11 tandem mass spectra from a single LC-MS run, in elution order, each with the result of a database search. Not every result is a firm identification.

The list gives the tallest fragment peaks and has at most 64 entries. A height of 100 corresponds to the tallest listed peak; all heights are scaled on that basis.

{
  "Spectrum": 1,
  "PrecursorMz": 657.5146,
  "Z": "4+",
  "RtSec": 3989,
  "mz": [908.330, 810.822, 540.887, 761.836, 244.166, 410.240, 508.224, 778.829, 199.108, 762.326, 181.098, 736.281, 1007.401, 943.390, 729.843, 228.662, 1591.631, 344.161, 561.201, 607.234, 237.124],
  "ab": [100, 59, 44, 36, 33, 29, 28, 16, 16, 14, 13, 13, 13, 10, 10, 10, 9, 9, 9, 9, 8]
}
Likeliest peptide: KM[+15.9949]EDSEDGVPTYC[+57.0215]SNDM[+15.9949]KPS[+79.9663]PK [fairly high]
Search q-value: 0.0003
Peak labels:
int PT-H2O	181.10
int PT	199.11
y2	244.17
y4-H3PO4	410.24
y4	508.22
y13^3+	540.89
b5	607.23
b6	736.28
y13-H3PO4^2+	761.84
y13-CH4SO^2+	778.83
y13^2+	810.82
b8	908.33
b9	1007.40

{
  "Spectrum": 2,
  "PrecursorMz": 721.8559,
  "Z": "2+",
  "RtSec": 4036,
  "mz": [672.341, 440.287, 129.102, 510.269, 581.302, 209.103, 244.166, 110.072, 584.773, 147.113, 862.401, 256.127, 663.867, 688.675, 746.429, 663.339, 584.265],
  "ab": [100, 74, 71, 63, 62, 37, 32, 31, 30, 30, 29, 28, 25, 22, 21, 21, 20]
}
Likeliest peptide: SSVVHAPASS[+79.9663]PPVK [medium]; or SSVVHAPAS[+79.9663]SPPVK [very low]
Peak labels for the first candidate:
immonium H	110.07
y1-H2O	129.10
y1	147.11
int HA	209.10
b3-H2O	256.13
y4	440.29
b5	510.27
b6	581.30
y8	862.40

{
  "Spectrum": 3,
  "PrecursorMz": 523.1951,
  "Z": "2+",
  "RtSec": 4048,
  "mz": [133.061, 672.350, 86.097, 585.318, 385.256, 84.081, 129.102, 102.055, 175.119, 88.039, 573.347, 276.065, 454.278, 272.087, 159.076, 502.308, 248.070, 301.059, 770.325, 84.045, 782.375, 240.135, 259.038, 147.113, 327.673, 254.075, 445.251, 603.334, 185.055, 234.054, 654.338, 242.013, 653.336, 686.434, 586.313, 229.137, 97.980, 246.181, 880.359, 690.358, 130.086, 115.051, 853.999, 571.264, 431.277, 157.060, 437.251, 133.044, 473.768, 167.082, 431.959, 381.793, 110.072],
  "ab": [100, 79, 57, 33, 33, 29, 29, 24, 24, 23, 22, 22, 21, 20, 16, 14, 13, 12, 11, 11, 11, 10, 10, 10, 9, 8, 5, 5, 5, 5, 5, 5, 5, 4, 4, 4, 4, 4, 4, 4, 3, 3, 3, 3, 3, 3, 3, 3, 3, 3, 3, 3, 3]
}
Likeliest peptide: DC[+57.0215]SMS[+79.9663]PIR [fairly high]
Peak labels:
immonium L/I	86.10
a1	88.04
immonium C(cam)	133.04
y1	175.12
a2	248.07
b2	276.07
y3	385.26
y4-H3PO4	454.28
y5-H3PO4	585.32
y6-H3PO4	672.35
y6	770.33

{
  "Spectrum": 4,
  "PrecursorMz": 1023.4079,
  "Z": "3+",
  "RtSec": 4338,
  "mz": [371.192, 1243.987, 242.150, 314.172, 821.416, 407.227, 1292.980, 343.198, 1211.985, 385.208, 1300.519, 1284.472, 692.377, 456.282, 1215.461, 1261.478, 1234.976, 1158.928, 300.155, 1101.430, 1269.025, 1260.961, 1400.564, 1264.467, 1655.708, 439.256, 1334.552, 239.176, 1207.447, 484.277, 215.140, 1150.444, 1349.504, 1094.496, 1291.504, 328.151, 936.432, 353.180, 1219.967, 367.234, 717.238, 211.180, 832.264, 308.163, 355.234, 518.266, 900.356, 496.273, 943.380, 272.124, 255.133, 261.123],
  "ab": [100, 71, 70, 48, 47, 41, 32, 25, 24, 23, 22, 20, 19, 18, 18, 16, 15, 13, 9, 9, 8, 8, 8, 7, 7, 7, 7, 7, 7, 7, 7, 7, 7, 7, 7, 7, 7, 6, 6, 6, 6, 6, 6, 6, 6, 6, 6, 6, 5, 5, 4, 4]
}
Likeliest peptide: AVAELGGGNSNDDDSM[+15.9949]S[+79.9663]GSNSADEREPYK [very low]; or AVAELGGGNSNDDDSM[+15.9949]SGS[+79.9663]NSADEREPYK [very low]; or AVAELGGGNSNDDDS[+79.9663]M[+15.9949]SGSNSADEREPYK [very low]; or AVAELGGGNSNDDDSM[+15.9949]SGSNS[+79.9663]ADEREPYK [very low]
Peak labels for the first candidate:
b3	242.15
int PY	261.12
int VAE	300.16
int AEL	314.17
a4	343.20
b4-H2O	353.18
b4	371.19
y3	407.23
a5	456.28
b5	484.28
y4-H2O	518.27
y5	692.38
y6	821.42
y7	936.43
y17-H3PO4^2+	943.38
y9	1094.50
y20-H3PO4^2+	1101.43
y21^2+	1207.45
y23-H3PO4^2+	1215.46
y24-H3PO4^2+	1243.99
y23^2+	1264.47
y24-NH3^2+	1284.47
y24^2+	1292.98
y25-H3PO4^2+	1300.52
y25^2+	1349.50
y27-H3PO4^2+	1400.56
y15-H3PO4	1655.71

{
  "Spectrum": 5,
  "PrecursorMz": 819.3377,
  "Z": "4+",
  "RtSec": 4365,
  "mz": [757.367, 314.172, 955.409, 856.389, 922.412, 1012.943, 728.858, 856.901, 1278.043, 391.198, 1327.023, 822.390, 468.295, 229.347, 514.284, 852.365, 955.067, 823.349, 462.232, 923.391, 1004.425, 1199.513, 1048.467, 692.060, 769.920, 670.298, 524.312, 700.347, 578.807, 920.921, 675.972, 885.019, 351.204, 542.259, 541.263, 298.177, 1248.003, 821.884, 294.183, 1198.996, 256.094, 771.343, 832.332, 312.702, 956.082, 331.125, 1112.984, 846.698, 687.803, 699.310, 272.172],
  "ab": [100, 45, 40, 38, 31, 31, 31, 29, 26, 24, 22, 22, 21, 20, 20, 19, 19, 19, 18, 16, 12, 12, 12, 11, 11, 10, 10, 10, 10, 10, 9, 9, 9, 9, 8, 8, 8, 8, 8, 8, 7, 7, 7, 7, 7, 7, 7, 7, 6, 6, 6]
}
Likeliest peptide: LAEPISAGDEADS[+79.9663]ES[+79.9663]EGGGGEEHHERPPVR [fairly high]
Peak labels:
int PPV	294.18
int PIS	298.18
y5^2+	312.70
b3	314.17
int SAGD	331.13
y4	468.30
y8^2+	514.28
b5	524.31
int PISAGD	541.26
y9^2+	578.81
y12^2+	700.35
y13^2+	728.86
y14^2+	757.37
y15^2+	821.88
y17-H3PO4^2+	920.92
y18-H3PO4^2+	1004.43
y23-H3PO4^2+	1248.00
y25-H3PO4^2+	1327.02

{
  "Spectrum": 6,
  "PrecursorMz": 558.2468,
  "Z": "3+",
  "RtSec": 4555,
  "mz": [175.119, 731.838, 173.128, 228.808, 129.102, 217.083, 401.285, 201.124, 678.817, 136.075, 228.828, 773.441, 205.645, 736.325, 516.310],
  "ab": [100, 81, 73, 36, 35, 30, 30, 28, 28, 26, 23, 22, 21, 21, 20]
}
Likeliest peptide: LSEEC[+57.0215]NS[+79.9663]EKDLLR [medium]; or LS[+79.9663]EEC[+57.0215]NSEKDLLR [very low]
Peak labels for the first candidate:
a2	173.13
y1	175.12
b2	201.12
int SE	217.08
y3	401.29
y4	516.31
y6	773.44

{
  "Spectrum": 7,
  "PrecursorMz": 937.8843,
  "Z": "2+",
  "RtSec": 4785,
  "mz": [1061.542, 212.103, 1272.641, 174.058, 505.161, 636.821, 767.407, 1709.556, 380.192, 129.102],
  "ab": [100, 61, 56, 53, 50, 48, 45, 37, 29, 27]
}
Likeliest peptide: [+42.0106]-MDDTPNPAGS[+79.9663]PHDASIK [fairly high]
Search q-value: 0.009
Peak labels:
y1-H2O	129.10
b1	174.06
int PN	212.10
int PNPA	380.19
b4	505.16
y13-H3PO4^2+	636.82
y7	767.41
y11-H3PO4	1061.54
y13-H3PO4	1272.64

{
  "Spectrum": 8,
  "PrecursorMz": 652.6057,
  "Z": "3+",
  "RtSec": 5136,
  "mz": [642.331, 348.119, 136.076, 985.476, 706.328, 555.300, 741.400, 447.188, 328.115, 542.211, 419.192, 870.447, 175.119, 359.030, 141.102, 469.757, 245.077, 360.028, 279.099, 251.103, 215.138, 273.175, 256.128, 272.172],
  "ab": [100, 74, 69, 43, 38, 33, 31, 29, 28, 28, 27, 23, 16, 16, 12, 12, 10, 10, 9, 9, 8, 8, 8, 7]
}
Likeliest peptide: YDS[+79.9663]VPDDVDEVSGVSHR [high]
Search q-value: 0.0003
Peak labels:
immonium Y	136.08
y1	175.12
int DE	245.08
a2	251.10
b2	279.10
int PDD	328.12
b3-H3PO4	348.12
b4-H3PO4	447.19
int PDDVD	542.21
y5	555.30
y6	642.33
y13^2+	706.33
y7	741.40
y8	870.45
y9	985.48

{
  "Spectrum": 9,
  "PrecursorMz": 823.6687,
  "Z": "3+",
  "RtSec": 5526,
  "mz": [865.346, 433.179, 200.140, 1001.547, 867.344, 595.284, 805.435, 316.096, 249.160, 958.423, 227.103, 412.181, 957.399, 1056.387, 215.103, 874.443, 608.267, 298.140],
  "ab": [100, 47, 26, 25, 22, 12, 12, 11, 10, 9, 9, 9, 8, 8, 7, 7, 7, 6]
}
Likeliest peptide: TLHNEPS[+79.9663]IDDSDSLPC[+57.0215]C[+57.0215]IC[+57.0215]R [very low]; or TLHNEPSIDDS[+79.9663]DSLPC[+57.0215]C[+57.0215]IC[+57.0215]R [very low]; or TLHNEPSIDDSDS[+79.9663]LPC[+57.0215]C[+57.0215]IC[+57.0215]R [very low]
Peak labels for the first candidate:
int EP	227.10
b5^2+	298.14
y6^2+	433.18
b5	595.28
y4	608.27
y6	865.35
b8-H3PO4	874.44

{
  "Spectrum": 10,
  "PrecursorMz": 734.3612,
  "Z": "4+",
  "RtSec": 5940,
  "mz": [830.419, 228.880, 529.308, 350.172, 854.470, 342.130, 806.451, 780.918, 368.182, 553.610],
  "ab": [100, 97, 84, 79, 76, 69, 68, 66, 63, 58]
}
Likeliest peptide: LEHEIALPDEEPTAPRTT[+79.9663]PDIPASVR [low]; or LEHEIALPDEEPT[+79.9663]APRTTPDIPASVR [very low]; or LEHEIALPDEEPTAPRT[+79.9663]TPDIPASVR [very low]
Peak labels for the first candidate:
int PDE	342.13
y5	529.31
y15^3+	553.61
y15-H3PO4^2+	780.92
b7	806.45
y8	854.47

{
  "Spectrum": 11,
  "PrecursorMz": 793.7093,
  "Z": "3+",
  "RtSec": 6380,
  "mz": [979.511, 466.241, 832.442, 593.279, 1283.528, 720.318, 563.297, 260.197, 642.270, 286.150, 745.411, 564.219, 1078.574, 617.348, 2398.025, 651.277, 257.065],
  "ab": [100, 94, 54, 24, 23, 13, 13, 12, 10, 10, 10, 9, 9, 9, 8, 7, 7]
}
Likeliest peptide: REPT[+79.9663]PPPTEDTVFSQEDLIK [fairly high]
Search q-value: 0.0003
Peak labels:
y2	260.20
b2	286.15
b4-H3PO4	466.24
b5-H3PO4	563.30
b4	564.22
y5	617.35
b11-H2O^2+	642.27
b11^2+	651.28
y6	745.41
y7	832.44
y8	979.51
y9	1078.57
b11-H2O	1283.53

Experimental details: In terms of species, the sample is from Caenorhabditis elegans. Experimental condition: material: whole animals, neuronal proteins labelled by TurboID; genotype: pan-neuronal pkc-1(A160E) gain of function; pan-neuronal TurboID; time: young adult; extract: streptavidin-enriched proteins, phosphopeptides. Digest: trypsin. Run on Q Exactive HF, fragmented with HCD.